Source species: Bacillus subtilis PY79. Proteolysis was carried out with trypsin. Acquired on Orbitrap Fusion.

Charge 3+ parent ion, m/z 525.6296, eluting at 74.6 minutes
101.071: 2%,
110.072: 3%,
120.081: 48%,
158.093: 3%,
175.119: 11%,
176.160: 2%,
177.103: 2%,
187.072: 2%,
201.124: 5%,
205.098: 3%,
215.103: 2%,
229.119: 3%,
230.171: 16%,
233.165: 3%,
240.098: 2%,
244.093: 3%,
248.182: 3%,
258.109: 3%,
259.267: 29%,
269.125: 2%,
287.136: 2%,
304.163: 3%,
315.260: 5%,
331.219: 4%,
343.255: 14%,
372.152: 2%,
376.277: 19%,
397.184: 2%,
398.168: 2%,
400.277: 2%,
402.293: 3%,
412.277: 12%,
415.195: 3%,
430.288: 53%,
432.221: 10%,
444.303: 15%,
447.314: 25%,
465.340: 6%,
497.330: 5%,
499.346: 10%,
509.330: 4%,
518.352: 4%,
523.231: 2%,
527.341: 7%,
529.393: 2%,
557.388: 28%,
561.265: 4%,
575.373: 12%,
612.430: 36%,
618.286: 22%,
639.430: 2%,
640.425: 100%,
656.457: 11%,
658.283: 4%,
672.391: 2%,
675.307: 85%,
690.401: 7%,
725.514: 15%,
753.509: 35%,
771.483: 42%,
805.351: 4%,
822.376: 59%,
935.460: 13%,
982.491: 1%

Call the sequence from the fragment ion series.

The precursor ion (m/z 525.6296, charge 3+) has a neutral mass of 1573.867 Da.

From the C-terminus, the y series, with water plus one proton (19.018) as its origin:
y1 175.119: +156.101 = R
y2 304.163: +129.044 = E
y3 432.221: +128.058 = Q
y4 561.265: +129.044 = E
y5 618.286: +57.021 = G
y6 675.307: +57.021 = G
y7 822.376: +147.069 = F
y8 935.460: +113.084 = L/I
From the end of the y ladder to the whole peptide (MH+): 639.41 = residues left unassigned

b series | from N-terminus | start H+ (1.007):
b1 343.255: +342.248 = L/I with the terminal +229.16
b2 430.288: +87.033 = S
b3 527.341: +97.053 = P
b4 640.425: +113.084 = L/I
b5 753.509: +113.084 = L/I

[TMT6plex]-LSPLLFGGEQER matches; calculated mass 1573.867 Da. The ladders do not distinguish L from I.

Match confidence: near certain, 99%
What each peak is:
* 101.071 = Imm-Q
* 120.081 = Imm-F
* 158.093 = y1-NH3
* 175.119 = y1
* 177.103 = int(FG-CO)
* 187.072 = int(GE)
* 205.098 = int(FG)
* 230.171 = cleaved tag
* 240.098 = int(EQ-H2O)
* 244.093 = int(GGE)
* 258.109 = int(EQ)
* 287.136 = y2-NH3
* 304.163 = y2
* 315.260 = a1
* 343.255 = b1
* 372.152 = int(GGEQ)
* 402.293 = a2
* 412.277 = b2-H2O
* 415.195 = y3-NH3
* 430.288 = b2
* 432.221 = y3
* 499.346 = a3
* 509.330 = b3-H2O
* 527.341 = b3
* 561.265 = y4
* 612.430 = a4
* 618.286 = y5
* 640.425 = b4
* 658.283 = y6-NH3
* 675.307 = y6
* 725.514 = a5
* 753.509 = b5
* 805.351 = y7-NH3
* 822.376 = y7
* 935.460 = y8
Further peaks fit a co-eluting peptide: [TMT6plex]-TLLVDLDGAAK[TMT6plex] (3+, m/z 525.32): y1 376.277, b2 444.303, y2 447.314, y3 518.352, b3 557.388, y4 575.373, b4 656.457, y5 690.401, b5 771.483